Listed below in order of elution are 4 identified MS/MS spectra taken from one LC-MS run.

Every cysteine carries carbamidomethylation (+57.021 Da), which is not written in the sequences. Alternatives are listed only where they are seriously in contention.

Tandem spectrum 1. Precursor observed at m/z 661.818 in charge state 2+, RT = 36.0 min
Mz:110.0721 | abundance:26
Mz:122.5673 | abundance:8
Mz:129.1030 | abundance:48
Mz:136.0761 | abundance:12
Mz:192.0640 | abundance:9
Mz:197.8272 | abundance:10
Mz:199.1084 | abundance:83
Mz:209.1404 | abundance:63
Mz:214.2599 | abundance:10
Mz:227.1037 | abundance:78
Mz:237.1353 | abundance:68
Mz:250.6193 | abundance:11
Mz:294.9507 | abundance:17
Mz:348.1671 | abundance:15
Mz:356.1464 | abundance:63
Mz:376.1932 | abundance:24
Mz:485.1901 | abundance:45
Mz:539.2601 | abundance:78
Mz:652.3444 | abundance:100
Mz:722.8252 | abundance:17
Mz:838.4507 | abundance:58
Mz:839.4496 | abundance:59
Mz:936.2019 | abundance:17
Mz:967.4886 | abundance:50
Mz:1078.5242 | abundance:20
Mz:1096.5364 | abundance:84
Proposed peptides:
  PEEESVLYSNR, confident
Ion assignments:
Mz:110.0721 | abundance:26 | ion:?
Mz:122.5673 | abundance:8 | ion:?
Mz:129.1030 | abundance:48 | ion:?
Mz:136.0761 | abundance:12 | ion:immonium Y
Mz:192.0640 | abundance:9 | ion:?
Mz:197.8272 | abundance:10 | ion:?
Mz:199.1084 | abundance:83 | ion:a2
Mz:209.1404 | abundance:63 | ion:?
Mz:214.2599 | abundance:10 | ion:?
Mz:227.1037 | abundance:78 | ion:b2
Mz:237.1353 | abundance:68 | ion:?
Mz:250.6193 | abundance:11 | ion:?
Mz:294.9507 | abundance:17 | ion:?
Mz:348.1671 | abundance:15 | ion:?
Mz:356.1464 | abundance:63 | ion:b3
Mz:376.1932 | abundance:24 | ion:y3
Mz:485.1901 | abundance:45 | ion:b4
Mz:539.2601 | abundance:78 | ion:y4
Mz:652.3444 | abundance:100 | ion:y5
Mz:722.8252 | abundance:17 | ion:?
Mz:838.4507 | abundance:58 | ion:y7
Mz:839.4496 | abundance:59 | ion:y7 M+1
Mz:936.2019 | abundance:17 | ion:?
Mz:967.4886 | abundance:50 | ion:y8
Mz:1078.5242 | abundance:20 | ion:y9-H2O
Mz:1096.5364 | abundance:84 | ion:y9

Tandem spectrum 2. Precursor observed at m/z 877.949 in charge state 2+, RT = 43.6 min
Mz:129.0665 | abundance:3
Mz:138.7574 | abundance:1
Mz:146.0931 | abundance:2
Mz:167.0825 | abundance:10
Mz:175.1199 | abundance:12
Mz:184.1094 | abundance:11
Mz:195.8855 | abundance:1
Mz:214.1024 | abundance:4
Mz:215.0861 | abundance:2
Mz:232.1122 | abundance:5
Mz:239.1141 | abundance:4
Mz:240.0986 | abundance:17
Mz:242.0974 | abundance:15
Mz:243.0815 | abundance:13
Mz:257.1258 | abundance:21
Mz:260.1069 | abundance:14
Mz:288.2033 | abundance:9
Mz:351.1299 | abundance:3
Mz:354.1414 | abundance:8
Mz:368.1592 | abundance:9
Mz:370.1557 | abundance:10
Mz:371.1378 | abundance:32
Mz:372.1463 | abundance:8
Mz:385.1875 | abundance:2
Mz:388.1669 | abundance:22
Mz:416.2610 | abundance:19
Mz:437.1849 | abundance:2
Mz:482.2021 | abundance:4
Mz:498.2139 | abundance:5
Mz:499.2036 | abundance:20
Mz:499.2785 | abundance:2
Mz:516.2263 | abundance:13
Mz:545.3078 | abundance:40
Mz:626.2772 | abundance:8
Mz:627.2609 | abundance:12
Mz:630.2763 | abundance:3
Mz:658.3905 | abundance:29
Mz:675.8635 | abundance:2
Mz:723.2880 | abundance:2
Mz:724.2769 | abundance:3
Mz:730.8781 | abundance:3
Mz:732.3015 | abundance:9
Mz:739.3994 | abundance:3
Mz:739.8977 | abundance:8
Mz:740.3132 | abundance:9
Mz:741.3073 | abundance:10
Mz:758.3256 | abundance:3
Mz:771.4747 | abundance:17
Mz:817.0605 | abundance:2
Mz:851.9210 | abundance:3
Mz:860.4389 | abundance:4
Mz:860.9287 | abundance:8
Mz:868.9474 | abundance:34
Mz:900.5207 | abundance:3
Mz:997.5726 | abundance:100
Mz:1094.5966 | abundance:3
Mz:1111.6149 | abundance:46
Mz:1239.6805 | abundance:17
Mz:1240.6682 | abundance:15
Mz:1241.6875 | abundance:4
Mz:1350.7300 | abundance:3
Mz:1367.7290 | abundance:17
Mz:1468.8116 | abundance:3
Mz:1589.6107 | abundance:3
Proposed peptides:
  QMQQQNPELIEQLR, confident
Ion assignments:
Mz:129.0665 | abundance:3 | ion:?
Mz:138.7574 | abundance:1 | ion:?
Mz:146.0931 | abundance:2 | ion:?
Mz:167.0825 | abundance:10 | ion:?
Mz:175.1199 | abundance:12 | ion:y1
Mz:184.1094 | abundance:11 | ion:?
Mz:195.8855 | abundance:1 | ion:?
Mz:214.1024 | abundance:4 | ion:?
Mz:215.0861 | abundance:2 | ion:?
Mz:232.1122 | abundance:5 | ion:a2
Mz:239.1141 | abundance:4 | ion:?
Mz:240.0986 | abundance:17 | ion:?
Mz:242.0974 | abundance:15 | ion:b2-H2O
Mz:243.0815 | abundance:13 | ion:b2-NH3
Mz:257.1258 | abundance:21 | ion:int QQ
Mz:260.1069 | abundance:14 | ion:b2
Mz:288.2033 | abundance:9 | ion:y2
Mz:351.1299 | abundance:3 | ion:?
Mz:354.1414 | abundance:8 | ion:?
Mz:368.1592 | abundance:9 | ion:?
Mz:370.1557 | abundance:10 | ion:b3-H2O
Mz:371.1378 | abundance:32 | ion:b3-NH3
Mz:372.1463 | abundance:8 | ion:?
Mz:385.1875 | abundance:2 | ion:int QQQ
Mz:388.1669 | abundance:22 | ion:b3
Mz:416.2610 | abundance:19 | ion:y3
Mz:437.1849 | abundance:2 | ion:?
Mz:482.2021 | abundance:4 | ion:?
Mz:498.2139 | abundance:5 | ion:b4-H2O
Mz:499.2036 | abundance:20 | ion:b4-NH3
Mz:499.2785 | abundance:2 | ion:?
Mz:516.2263 | abundance:13 | ion:b4
Mz:545.3078 | abundance:40 | ion:y4
Mz:626.2772 | abundance:8 | ion:b5-H2O
Mz:627.2609 | abundance:12 | ion:b5-NH3
Mz:630.2763 | abundance:3 | ion:?
Mz:658.3905 | abundance:29 | ion:y5
Mz:675.8635 | abundance:2 | ion:y11-NH3²⁺
Mz:723.2880 | abundance:2 | ion:?
Mz:724.2769 | abundance:3 | ion:?
Mz:730.8781 | abundance:3 | ion:?
Mz:732.3015 | abundance:9 | ion:?
Mz:739.3994 | abundance:3 | ion:y12-H2O²⁺
Mz:739.8977 | abundance:8 | ion:?
Mz:740.3132 | abundance:9 | ion:b6-H2O
Mz:741.3073 | abundance:10 | ion:b6-NH3
Mz:758.3256 | abundance:3 | ion:b6
Mz:771.4747 | abundance:17 | ion:y6
Mz:817.0605 | abundance:2 | ion:?
Mz:851.9210 | abundance:3 | ion:?
Mz:860.4389 | abundance:4 | ion:?
Mz:860.9287 | abundance:8 | ion:?
Mz:868.9474 | abundance:34 | ion:parent-H2O²⁺
Mz:900.5207 | abundance:3 | ion:y7
Mz:997.5726 | abundance:100 | ion:y8
Mz:1094.5966 | abundance:3 | ion:y9-NH3
Mz:1111.6149 | abundance:46 | ion:y9
Mz:1239.6805 | abundance:17 | ion:y10
Mz:1240.6682 | abundance:15 | ion:?
Mz:1241.6875 | abundance:4 | ion:?
Mz:1350.7300 | abundance:3 | ion:?
Mz:1367.7290 | abundance:17 | ion:y11
Mz:1468.8116 | abundance:3 | ion:?
Mz:1589.6107 | abundance:3 | ion:?

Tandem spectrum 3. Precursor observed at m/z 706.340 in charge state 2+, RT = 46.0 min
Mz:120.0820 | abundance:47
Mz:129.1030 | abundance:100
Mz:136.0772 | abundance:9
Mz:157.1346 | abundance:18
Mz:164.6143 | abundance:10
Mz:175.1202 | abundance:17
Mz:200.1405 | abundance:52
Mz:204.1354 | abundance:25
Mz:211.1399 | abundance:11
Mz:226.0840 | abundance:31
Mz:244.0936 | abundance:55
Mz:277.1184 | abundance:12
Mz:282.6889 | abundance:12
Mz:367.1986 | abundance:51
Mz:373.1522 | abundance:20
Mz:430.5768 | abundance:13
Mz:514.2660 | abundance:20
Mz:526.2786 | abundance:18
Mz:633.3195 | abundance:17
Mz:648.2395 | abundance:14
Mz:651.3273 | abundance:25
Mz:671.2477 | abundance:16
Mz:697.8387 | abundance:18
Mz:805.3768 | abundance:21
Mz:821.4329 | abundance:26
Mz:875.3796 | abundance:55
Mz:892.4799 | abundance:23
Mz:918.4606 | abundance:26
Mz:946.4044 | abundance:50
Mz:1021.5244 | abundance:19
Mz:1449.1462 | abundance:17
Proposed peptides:
  ENFEAAVHFYGK, confident
Ion assignments:
Mz:120.0820 | abundance:47 | ion:immonium F
Mz:129.1030 | abundance:100 | ion:y1-H2O
Mz:136.0772 | abundance:9 | ion:immonium Y
Mz:157.1346 | abundance:18 | ion:?
Mz:164.6143 | abundance:10 | ion:?
Mz:175.1202 | abundance:17 | ion:?
Mz:200.1405 | abundance:52 | ion:?
Mz:204.1354 | abundance:25 | ion:y2
Mz:211.1399 | abundance:11 | ion:?
Mz:226.0840 | abundance:31 | ion:b2-H2O
Mz:244.0936 | abundance:55 | ion:b2
Mz:277.1184 | abundance:12 | ion:int FE
Mz:282.6889 | abundance:12 | ion:?
Mz:367.1986 | abundance:51 | ion:y3
Mz:373.1522 | abundance:20 | ion:b3-H2O
Mz:430.5768 | abundance:13 | ion:?
Mz:514.2660 | abundance:20 | ion:y4
Mz:526.2786 | abundance:18 | ion:?
Mz:633.3195 | abundance:17 | ion:?
Mz:648.2395 | abundance:14 | ion:?
Mz:651.3273 | abundance:25 | ion:y5
Mz:671.2477 | abundance:16 | ion:?
Mz:697.8387 | abundance:18 | ion:?
Mz:805.3768 | abundance:21 | ion:?
Mz:821.4329 | abundance:26 | ion:y7
Mz:875.3796 | abundance:55 | ion:?
Mz:892.4799 | abundance:23 | ion:?
Mz:918.4606 | abundance:26 | ion:?
Mz:946.4044 | abundance:50 | ion:?
Mz:1021.5244 | abundance:19 | ion:?
Mz:1449.1462 | abundance:17 | ion:?

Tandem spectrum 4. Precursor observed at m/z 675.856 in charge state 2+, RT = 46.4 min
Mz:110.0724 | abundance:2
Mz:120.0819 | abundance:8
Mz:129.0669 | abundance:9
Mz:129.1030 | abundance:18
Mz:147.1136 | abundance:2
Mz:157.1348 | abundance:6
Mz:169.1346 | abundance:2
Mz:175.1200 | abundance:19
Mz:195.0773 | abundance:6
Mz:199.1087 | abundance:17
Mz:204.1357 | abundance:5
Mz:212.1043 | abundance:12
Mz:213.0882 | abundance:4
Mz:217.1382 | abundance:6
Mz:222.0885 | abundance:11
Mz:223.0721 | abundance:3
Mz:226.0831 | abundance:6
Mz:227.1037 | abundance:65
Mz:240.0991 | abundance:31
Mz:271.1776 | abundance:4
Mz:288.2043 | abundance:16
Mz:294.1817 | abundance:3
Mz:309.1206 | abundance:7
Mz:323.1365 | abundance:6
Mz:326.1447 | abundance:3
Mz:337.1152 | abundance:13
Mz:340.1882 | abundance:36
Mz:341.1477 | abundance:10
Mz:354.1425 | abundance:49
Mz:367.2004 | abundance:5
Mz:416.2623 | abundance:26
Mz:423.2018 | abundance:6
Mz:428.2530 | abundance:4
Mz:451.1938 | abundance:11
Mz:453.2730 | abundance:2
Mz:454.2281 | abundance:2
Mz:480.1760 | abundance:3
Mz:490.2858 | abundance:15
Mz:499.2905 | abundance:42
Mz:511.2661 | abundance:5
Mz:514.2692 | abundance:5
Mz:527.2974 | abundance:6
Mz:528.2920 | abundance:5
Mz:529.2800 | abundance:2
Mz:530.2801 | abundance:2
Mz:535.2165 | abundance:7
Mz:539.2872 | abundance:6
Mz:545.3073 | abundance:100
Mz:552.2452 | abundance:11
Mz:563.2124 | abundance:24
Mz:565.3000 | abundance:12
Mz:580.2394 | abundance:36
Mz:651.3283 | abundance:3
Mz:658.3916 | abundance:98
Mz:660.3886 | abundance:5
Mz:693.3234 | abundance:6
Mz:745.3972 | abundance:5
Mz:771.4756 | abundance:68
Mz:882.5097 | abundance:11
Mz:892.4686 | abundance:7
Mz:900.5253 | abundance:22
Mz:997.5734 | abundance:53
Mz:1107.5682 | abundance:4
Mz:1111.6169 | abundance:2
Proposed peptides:
  (-17.03)-QQNPELIEQLR, confident
Ion assignments:
Mz:110.0724 | abundance:2 | ion:?
Mz:120.0819 | abundance:8 | ion:?
Mz:129.0669 | abundance:9 | ion:?
Mz:129.1030 | abundance:18 | ion:?
Mz:147.1136 | abundance:2 | ion:?
Mz:157.1348 | abundance:6 | ion:?
Mz:169.1346 | abundance:2 | ion:?
Mz:175.1200 | abundance:19 | ion:y1
Mz:195.0773 | abundance:6 | ion:?
Mz:199.1087 | abundance:17 | ion:int PE-CO
Mz:204.1357 | abundance:5 | ion:?
Mz:212.1043 | abundance:12 | ion:a2
Mz:213.0882 | abundance:4 | ion:?
Mz:217.1382 | abundance:6 | ion:?
Mz:222.0885 | abundance:11 | ion:b2-H2O
Mz:223.0721 | abundance:3 | ion:b2-NH3
Mz:226.0831 | abundance:6 | ion:?
Mz:227.1037 | abundance:65 | ion:int PE
Mz:240.0991 | abundance:31 | ion:b2
Mz:271.1776 | abundance:4 | ion:y2-NH3
Mz:288.2043 | abundance:16 | ion:y2
Mz:294.1817 | abundance:3 | ion:?
Mz:309.1206 | abundance:7 | ion:?
Mz:323.1365 | abundance:6 | ion:int NPE-H2O
Mz:326.1447 | abundance:3 | ion:a3
Mz:337.1152 | abundance:13 | ion:b3-NH3
Mz:340.1882 | abundance:36 | ion:int PEL
Mz:341.1477 | abundance:10 | ion:int NPE
Mz:354.1425 | abundance:49 | ion:b3
Mz:367.2004 | abundance:5 | ion:?
Mz:416.2623 | abundance:26 | ion:y3
Mz:423.2018 | abundance:6 | ion:a4
Mz:428.2530 | abundance:4 | ion:?
Mz:451.1938 | abundance:11 | ion:b4
Mz:453.2730 | abundance:2 | ion:int PELI
Mz:454.2281 | abundance:2 | ion:?
Mz:480.1760 | abundance:3 | ion:?
Mz:490.2858 | abundance:15 | ion:y8-H2O²⁺
Mz:499.2905 | abundance:42 | ion:y8²⁺
Mz:511.2661 | abundance:5 | ion:?
Mz:514.2692 | abundance:5 | ion:?
Mz:527.2974 | abundance:6 | ion:y4-H2O
Mz:528.2920 | abundance:5 | ion:?
Mz:529.2800 | abundance:2 | ion:?
Mz:530.2801 | abundance:2 | ion:?
Mz:535.2165 | abundance:7 | ion:?
Mz:539.2872 | abundance:6 | ion:?
Mz:545.3073 | abundance:100 | ion:y4
Mz:552.2452 | abundance:11 | ion:a5
Mz:563.2124 | abundance:24 | ion:b5-NH3
Mz:565.3000 | abundance:12 | ion:?
Mz:580.2394 | abundance:36 | ion:b5
Mz:651.3283 | abundance:3 | ion:?
Mz:658.3916 | abundance:98 | ion:y5
Mz:660.3886 | abundance:5 | ion:?
Mz:693.3234 | abundance:6 | ion:b6
Mz:745.3972 | abundance:5 | ion:?
Mz:771.4756 | abundance:68 | ion:y6
Mz:882.5097 | abundance:11 | ion:y7-H2O
Mz:892.4686 | abundance:7 | ion:?
Mz:900.5253 | abundance:22 | ion:y7
Mz:997.5734 | abundance:53 | ion:y8
Mz:1107.5682 | abundance:4 | ion:?
Mz:1111.6169 | abundance:2 | ion:y9

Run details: Organism(s): Homo sapiens. Frag. method: HCD.